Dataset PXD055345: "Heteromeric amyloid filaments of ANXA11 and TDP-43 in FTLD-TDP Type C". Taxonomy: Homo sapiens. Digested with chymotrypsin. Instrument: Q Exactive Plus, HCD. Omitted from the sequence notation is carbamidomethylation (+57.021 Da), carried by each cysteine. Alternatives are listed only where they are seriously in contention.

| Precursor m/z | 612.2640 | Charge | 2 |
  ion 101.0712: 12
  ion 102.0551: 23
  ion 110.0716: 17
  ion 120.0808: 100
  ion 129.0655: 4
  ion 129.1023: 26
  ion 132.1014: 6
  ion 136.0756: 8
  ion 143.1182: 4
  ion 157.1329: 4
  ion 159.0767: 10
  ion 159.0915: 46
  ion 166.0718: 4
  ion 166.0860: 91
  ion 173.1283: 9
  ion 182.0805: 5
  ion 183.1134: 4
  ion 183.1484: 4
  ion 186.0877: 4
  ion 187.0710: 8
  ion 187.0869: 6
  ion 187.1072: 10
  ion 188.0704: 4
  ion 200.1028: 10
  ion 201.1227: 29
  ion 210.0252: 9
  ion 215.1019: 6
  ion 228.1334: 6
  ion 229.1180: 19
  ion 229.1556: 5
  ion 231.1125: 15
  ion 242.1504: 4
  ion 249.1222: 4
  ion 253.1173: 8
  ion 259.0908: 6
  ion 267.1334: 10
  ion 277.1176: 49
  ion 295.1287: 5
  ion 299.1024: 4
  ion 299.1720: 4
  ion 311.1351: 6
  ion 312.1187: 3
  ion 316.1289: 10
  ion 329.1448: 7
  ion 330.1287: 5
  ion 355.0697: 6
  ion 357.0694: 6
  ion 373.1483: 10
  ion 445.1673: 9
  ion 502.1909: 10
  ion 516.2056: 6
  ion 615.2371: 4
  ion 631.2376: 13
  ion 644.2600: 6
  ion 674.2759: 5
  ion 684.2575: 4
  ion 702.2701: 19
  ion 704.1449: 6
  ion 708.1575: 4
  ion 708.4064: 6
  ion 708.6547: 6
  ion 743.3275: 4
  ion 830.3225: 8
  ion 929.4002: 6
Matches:
1. DAWEEAQVEF - near certain, 99%
Chemical formula: C55H74N12O20
Calculated monoisotopic mass: 1222.5142 Da
Intensity explained: 70%
Cleavages seen: 8 of 9
From protein: Arf-GAP with dual PH domain-containing protein 1 (ADAP1, O75689)
Position in protein: 63-72
Species: Homo sapiens
Annotated peaks: 120.0808 -> immonium F | 166.0860 -> y1 | 277.1176 -> y2-18 | 159.0915 -> immonium W | 201.1227 -> int VE-28 | 102.0551 -> immonium E | 702.2701 -> b6 | 229.1180 -> int VE | 631.2376 -> b5 | 101.0712 -> immonium Q | 373.1483 -> b3 | 159.0767 -> a2 | 502.1909 -> b4 | 200.1028 -> int AQ | 316.1289 -> int WE | 445.1673 -> int WEE | 830.3225 -> b7 | 187.0710 -> b2 | 329.1448 -> int EAQ | 311.1351 -> int EAQ-18 | 228.1334 -> int QV | 929.4002 -> b8 | 259.0908 -> int EE | 516.2056 -> int AWEE | 330.1287 -> int EEA | 295.1287 -> y2 | 674.2759 -> a6 | 299.1720 -> int AQV | 684.2575 -> b6-18 | 312.1187 -> int EEA-18